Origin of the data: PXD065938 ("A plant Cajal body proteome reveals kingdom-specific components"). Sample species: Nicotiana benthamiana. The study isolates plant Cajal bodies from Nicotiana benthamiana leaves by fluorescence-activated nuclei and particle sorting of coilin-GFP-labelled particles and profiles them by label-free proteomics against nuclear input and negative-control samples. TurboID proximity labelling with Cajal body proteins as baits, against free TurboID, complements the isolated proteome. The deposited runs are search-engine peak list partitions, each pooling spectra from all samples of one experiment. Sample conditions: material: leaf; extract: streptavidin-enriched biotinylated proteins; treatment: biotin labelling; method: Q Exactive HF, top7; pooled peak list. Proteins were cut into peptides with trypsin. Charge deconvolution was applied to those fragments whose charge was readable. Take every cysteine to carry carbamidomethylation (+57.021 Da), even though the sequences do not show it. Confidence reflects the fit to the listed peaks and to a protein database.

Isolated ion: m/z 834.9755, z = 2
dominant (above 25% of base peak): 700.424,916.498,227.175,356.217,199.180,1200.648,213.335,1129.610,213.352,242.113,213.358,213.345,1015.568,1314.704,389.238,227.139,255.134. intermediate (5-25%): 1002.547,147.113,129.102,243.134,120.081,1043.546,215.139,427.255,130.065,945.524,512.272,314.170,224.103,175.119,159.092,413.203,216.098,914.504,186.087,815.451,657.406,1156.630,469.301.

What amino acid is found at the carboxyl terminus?
Lysine [K].

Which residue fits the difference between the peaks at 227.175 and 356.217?
Measured gap 129.042 versus residue mass 129.043: a match to glutamate (E).

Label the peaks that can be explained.
129.102 → y1-H2O
147.113 → y1
186.087 → int. AN
199.180 → a2
215.139 → int. TI
227.175 → b2
243.134 → int. LE
314.170 → int. ELA
356.217 → b3
389.238 → y3
413.203 → int. VTDP
427.255 → int. LELA
469.301 → b4
700.424 → y6
815.451 → y7
916.498 → y8
1015.568 → y9
1129.610 → y10
1200.648 → y11

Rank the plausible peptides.
LLELANVTDPTILEK (confidence 0.99)

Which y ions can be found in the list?
y1, y3, y6, y7, y8, y9, y10 and y11.

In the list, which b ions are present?
b2, b3 and b4.

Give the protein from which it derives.
Protein THYLAKOID FORMATION1, chloroplastic (LOC104224757, A0A1U7WJD5, Nicotiana sylvestris), residues 215 to 229 (shared; other genes: 2).

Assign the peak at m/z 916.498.
The peak at m/z 916.498 is assigned to y8, which represents the last 8 residues (TDPTILEK), charge 1+.